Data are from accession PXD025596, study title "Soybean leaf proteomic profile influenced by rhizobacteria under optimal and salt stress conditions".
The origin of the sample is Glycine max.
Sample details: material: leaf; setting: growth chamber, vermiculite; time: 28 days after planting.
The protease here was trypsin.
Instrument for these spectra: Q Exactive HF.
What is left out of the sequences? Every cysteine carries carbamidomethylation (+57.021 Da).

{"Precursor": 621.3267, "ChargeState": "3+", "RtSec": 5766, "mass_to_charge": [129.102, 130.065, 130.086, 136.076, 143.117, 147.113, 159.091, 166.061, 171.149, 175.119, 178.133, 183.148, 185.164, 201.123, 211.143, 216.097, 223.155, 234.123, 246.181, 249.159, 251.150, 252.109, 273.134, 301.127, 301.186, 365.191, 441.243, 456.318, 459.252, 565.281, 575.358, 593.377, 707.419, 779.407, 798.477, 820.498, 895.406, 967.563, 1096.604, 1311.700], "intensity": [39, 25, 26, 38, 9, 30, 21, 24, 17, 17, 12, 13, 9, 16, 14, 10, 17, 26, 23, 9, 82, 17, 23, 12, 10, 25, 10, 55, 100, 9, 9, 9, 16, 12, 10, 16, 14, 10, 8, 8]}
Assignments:
147.11: y1 +K
246.18: y2 +V
456.32: y4 +PI
593.38: y5 +H
707.42: y6 +N
820.50: y7 +L
967.56: y8 +F
1096.60: y9 +E
1311.70: y11 +SQ
251.15: b2 +LH
365.19: b3 +N
895.41: b7
129.10: y1-H2O
130.09: y1-NH3
223.16: a2
183.15: int PI-CO
211.14: int PI
216.10: int SQ
252.11: int HN
273.13: int NW-CO
301.13: int NW
159.09: immonium W
Shortlist:
* LHNWSQEFLNHPIVK, very strong, 99%
Calculated monoisotopic mass: 1860.9635 Da | Precursor mass error: -2.8 ppm | Intensity explained: 57% | Bonds covered: 11 of 14 | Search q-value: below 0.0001 | Precursor neutral mass: 1860.958 Da | Order taken from the database: L1-H2, S5-Q6, P12-I13